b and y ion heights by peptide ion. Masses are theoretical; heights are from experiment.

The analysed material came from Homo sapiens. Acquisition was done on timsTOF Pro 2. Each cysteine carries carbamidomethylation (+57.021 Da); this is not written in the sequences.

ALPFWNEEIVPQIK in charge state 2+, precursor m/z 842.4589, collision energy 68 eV
185.128 73 "b2"
260.197 345 "y2"
282.181 111 "b3"
388.255 97 "y3"
429.250 87 "b4"
485.308 999 "y4"
584.377 140 "y5"
615.329 91 "b5"
697.461 114 "y6"
729.372 63 "b6"
826.503 134 "y7"
858.414 40 "b7"
955.546 97 "y8"
987.457 56 "b8"
1069.589 109 "y9"
1100.541 17 "b9"
1255.668 78 "y10"
1402.737 46 "y11"
1499.789 31 "y12"

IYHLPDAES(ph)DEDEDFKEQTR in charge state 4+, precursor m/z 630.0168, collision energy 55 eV
276.167 772 "y2"
277.155 201 "b2"
331.185 198 "y5 2+"
404.225 511 "y3"
404.719 399 "y6 2+"
414.214 965 "b3"
462.233 328 "y7 2+"
470.232 313 "b8 2+"
526.754 369 "y8 2+"
527.298 436 "b4"
533.268 999 "y4"
584.267 324 "y9 2+"
648.789 373 "y10 2+"
661.363 488 "y5"
706.302 257 "y11 2+"
739.377 231 "b6"
808.431 470 "y6"
810.414 93 "b7"
854.323 347 "y13 2+"
923.458 171 "y7"
1052.501 194 "y8"
1167.528 41 "y9"
1296.570 86 "y10"

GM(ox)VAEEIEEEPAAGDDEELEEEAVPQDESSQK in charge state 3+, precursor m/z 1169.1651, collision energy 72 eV
275.171 331 "y2"
304.133 538 "b3"
362.203 727 "y3"
375.170 349 "b4"
411.185 378 "y7 2+"
449.235 278 "y4"
459.712 367 "y8 2+"
504.212 561 "b5"
578.278 384 "y5"
633.255 390 "b6"
693.305 183 "y6"
746.339 254 "b7"
821.364 284 "y7"
859.392 230 "y15 2+"
875.382 301 "b8"
918.416 999 "y8"
1004.424 278 "b9"
1017.485 242 "y9"
1088.522 319 "y10"
1133.467 136 "b10"
1138.488 349 "y21 2+"
1187.014 242 "y22 2+"
1217.564 455 "y11"
1230.519 236 "b11"
1301.557 201 "b12"
1316.057 59 "y24 2+"
1346.607 59 "y12"
1372.594 319 "b13"
1429.615 313 "b14"
1475.650 420 "y13"
1588.734 225 "y14"
1717.776 355 "y15"
1917.754 59 "b18"

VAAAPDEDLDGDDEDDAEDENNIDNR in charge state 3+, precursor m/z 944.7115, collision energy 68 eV
171.113 610 "b2"
242.150 249 "b3"
289.162 350 "y2"
313.187 148 "b4"
404.189 999 "y3"
410.240 218 "b5"
517.273 319 "y4"
595.258 202 "y10 2+"
631.316 323 "y5"
654.309 295 "b7"
745.359 264 "y6"
769.336 183 "b8"
874.401 299 "y7"
882.420 237 "b9"
989.428 225 "y8"
997.447 175 "b10"
1118.471 233 "y9"
1169.496 93 "b12"
1189.508 86 "y10"
1260.474 257 "y22 2+"
1284.523 155 "b13"
1304.535 206 "y11"
1413.565 105 "b14"
1419.562 187 "y12"
1528.592 113 "b15"
1643.619 202 "b16"
1714.656 152 "b17"
1843.699 39 "b18"
1958.726 35 "b19"

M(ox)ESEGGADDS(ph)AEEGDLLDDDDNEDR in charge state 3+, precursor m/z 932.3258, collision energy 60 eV
175.119 134 "y1"
277.085 146 "b2"
290.146 185 "y2"
364.117 125 "b3"
419.188 104 "y3"
493.160 202 "b4"
497.173 183 "y8 2+"
533.231 246 "y4"
550.181 155 "b5"
553.715 327 "y9 2+"
607.203 283 "b6"
610.257 137 "y10 2+"
648.258 394 "y5"
667.771 246 "y11 2+"
678.240 280 "b7"
696.281 97 "y12 2+"
760.803 250 "y13 2+"
763.285 318 "y6"
793.267 167 "b8"
825.324 125 "y14 2+"
878.312 443 "y7"
908.294 144 "b9"
993.339 999 "y8"
1075.292 88 "b10"
1106.423 176 "y9"
1146.329 127 "b11"
1219.507 454 "y10"
1275.372 141 "b12"
1334.534 21 "y11"
1391.556 56 "y12"
1404.414 109 "b13"
1461.436 58 "b14"
1520.598 104 "y13"
1576.463 206 "b15"
1649.641 63 "y14"
1689.547 88 "b16"
1720.678 21 "y15"

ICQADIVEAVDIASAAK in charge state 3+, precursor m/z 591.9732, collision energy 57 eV
218.150 519 "y2"
274.122 633 "b2"
289.187 381 "y3"
376.219 427 "y4"
402.181 541 "b3"
447.256 717 "y5"
473.218 663 "b4"
560.340 442 "y6"
588.245 778 "b5"
675.367 572 "y7"
701.329 999 "b6"
774.436 465 "y8"
800.397 351 "b7"
845.473 328 "y9"
974.515 442 "y10"
1073.584 534 "y11"

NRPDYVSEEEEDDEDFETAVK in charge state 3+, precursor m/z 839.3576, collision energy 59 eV
246.181 249 "y2"
271.151 483 "b2"
317.218 294 "y3"
368.204 171 "b3"
416.701 204 "b7 2+"
418.266 363 "y4"
481.222 315 "b8 2+"
483.231 639 "b4"
527.240 159 "y9 2+"
545.744 231 "b9 2+"
547.309 90 "y5"
610.265 384 "b10 2+"
646.294 999 "b5"
649.275 261 "y11 2+"
694.377 246 "y6"
713.796 183 "y12 2+"
732.300 75 "b12 2+"
745.363 585 "b6"
778.318 177 "y13 2+"
789.813 270 "b13 2+"
809.404 552 "y7"
832.395 486 "b7"
854.334 213 "b14 2+"
886.355 195 "y15 2+"
911.848 162 "b15 2+"
938.447 258 "y8"
961.437 336 "b8"
1049.903 240 "b17 2+"
1053.474 273 "y9"
1090.480 315 "b9"
1168.500 297 "y10"
1201.511 57 "y20 2+"
1219.523 303 "b10"
1297.543 282 "y11"
1348.565 159 "b11"
1426.586 213 "y12"
1463.592 111 "b12"
1555.628 72 "y13"
1578.619 84 "b13"
1684.671 36 "y14"
1771.703 36 "y15"
1822.689 30 "b15"
1969.757 87 "b16"

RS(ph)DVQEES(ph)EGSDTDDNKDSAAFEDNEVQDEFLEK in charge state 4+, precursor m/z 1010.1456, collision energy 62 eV
276.155 352 "y2"
333.179 195 "y5 2+"
389.239 311 "y3"
439.134 222 "b3"
454.722 383 "y7 2+"
504.256 387 "y8 2+"
536.308 274 "y4"
625.799 215 "y10 2+"
665.350 315 "y5"
683.312 89 "y11 2+"
740.237 243 "b12 2+"
747.833 116 "y12 2+"
780.377 209 "y6"
795.303 195 "b6"
821.368 222 "y13 2+"
848.275 195 "b14 2+"
892.405 226 "y15 2+"
908.436 999 "y7"
1007.504 390 "y8"
1057.482 31 "y18 2+"
1091.344 202 "b8"
1136.547 229 "y9"
1163.405 202 "b20 2+"
1198.924 250 "b21 2+"
1250.590 171 "y10"
1272.458 233 "b22 2+"
1337.567 192 "y23 2+"
1365.617 168 "y11"
1451.514 209 "b25 2+"
1494.659 38 "y12"
1516.035 212 "b26 2+"
1712.765 34 "y14"
1924.612 198 "b16"

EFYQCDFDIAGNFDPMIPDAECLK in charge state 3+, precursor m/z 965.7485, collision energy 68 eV
420.228 688 "y3"
549.270 742 "y4"
620.307 756 "y5"
718.333 918 "y12 2+"
735.334 135 "y6"
775.355 823 "y13 2+"
832.387 851 "y7"
945.471 918 "y8"
1105.393 999 "b8"
1173.564 648 "y10"
1288.591 257 "y11"
1289.514 742 "b10"